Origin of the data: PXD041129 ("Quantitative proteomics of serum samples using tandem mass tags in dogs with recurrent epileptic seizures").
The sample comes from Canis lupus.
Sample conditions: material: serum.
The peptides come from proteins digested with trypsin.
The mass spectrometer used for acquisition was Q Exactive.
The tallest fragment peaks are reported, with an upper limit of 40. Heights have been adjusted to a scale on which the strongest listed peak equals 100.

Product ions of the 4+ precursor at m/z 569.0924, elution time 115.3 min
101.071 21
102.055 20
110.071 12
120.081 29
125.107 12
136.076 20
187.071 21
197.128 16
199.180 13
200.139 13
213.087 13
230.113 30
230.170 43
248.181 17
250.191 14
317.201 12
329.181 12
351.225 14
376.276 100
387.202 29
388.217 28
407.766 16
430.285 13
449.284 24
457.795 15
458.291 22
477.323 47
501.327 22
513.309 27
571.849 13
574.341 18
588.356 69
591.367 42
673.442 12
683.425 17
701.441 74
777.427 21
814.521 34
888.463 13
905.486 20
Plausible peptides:
- (+229.16)-SIASLLTQVLLGAGENTK(+229.16), 99%
Chemical formula: C95[13C]8H179N23[15N]2O31 | Precursor mass error: -0.1 ppm | Protein's organism: Canis lupus | Neutral mass: 2272.340 Da | Termini: one end was not made by the enzyme
Peak assignments:
- 101.071: imm(Q)
- 102.055: imm(E)
- 187.071: int. GE
- 230.113: int. TQ
- 230.170: intact tag
- 317.201: b1
- 329.181: int. TQV
- 376.276: y1
- 430.285: b2
- 477.323: y2
- 501.327: b3
- 574.341: y3-NH3
- 588.356: b4
- 591.367: y3
- 673.442: a5
- 683.425: b5-H2O
- 701.441: b5
- 777.427: y5
- 814.521: b6
- 888.463: y7-NH3
- 905.486: y7